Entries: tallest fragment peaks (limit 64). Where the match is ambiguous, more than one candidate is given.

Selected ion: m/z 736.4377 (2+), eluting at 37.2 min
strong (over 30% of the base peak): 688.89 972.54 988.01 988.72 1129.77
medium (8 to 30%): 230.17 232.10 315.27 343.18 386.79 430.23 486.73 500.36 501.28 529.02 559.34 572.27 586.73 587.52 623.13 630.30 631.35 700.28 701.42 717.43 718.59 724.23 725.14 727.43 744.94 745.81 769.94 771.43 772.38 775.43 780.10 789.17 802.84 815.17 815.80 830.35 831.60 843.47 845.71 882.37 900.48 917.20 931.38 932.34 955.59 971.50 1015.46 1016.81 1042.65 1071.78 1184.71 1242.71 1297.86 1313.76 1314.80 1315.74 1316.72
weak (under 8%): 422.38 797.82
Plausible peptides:
* (tmt)-LSAAEAAEVILR, probability 99%
Molecular formula: C62[13C]4H115N16[15N]O20 | Calculated monoisotopic mass: 1470.8609 Da | Error: -0.0 ppm | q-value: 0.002 | Source protein: T-complex protein 1 subunit beta (CCT2, P78371) | Neutral mass: 1470.861 Da | Termini: one end was not made by the enzyme | Stretches of unproven order: none
Marked peaks: 315.27 [a1+], 343.18 [b1+], 422.38 [b7++], 430.23 [b2+], 500.36 [y4+], 572.27 [b4+], 700.28 [y6+], 701.42 [b5+], 727.43 [precursor-H2O++], 771.43 [y7+], 843.47 [b7+], 900.48 [y8+], 971.50 [y9+], 972.54 [b8+], 1042.65 [y10+], 1071.78 [b9+], 1129.77 [y11+], 1184.71 [b10+], 1297.86 [b11+]

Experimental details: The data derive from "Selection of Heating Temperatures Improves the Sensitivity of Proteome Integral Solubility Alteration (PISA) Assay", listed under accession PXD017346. organism=Homo sapiens. Protein cleavage by trypsin. Instrument: Orbitrap Fusion; fragmentation: CID. Expect fragment mass errors of up to 0.5 m/z.